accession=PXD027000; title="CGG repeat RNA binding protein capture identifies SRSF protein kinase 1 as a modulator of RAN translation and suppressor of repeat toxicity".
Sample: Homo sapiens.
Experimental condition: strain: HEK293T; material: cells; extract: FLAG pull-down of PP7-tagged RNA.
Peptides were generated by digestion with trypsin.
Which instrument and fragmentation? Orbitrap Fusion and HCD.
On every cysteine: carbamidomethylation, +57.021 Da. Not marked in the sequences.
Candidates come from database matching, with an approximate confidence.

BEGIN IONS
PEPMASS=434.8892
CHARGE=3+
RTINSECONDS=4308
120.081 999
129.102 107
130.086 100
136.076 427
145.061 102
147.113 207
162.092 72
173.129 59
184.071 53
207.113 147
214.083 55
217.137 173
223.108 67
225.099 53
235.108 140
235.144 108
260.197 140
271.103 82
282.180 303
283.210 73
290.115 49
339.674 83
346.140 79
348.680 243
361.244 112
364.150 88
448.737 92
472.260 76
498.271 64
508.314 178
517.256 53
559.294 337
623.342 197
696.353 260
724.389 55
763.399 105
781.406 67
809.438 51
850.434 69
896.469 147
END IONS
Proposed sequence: GSYVSIHSSGFR(+6.02)
Certainty: confident, 99%
Modified residues: a heavy SILAC label on R12 | Formula: C51[13C]6H85N17O18 | Monoisotopic mass: 1301.6460 Da | Explained intensity: 51% | Bonds covered: 7 of 11 | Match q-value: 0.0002 | Neutral mass: 1301.646 Da | Residues the ladder does not order: G1-S2, S9-R12
Peak assignments:
120.081: imm. F
136.076: imm. Y
559.294: y(5)
696.353: y(6)
348.680: y(6) 2+
896.469: y(8)
145.061: b(2)
448.737: y(8) 2+
339.674: y(6)-H2O 2+
472.260: y(4)
498.271: y(9) 2+
225.099: internal-HS
809.438: y(7)
290.115: b(3)-H2O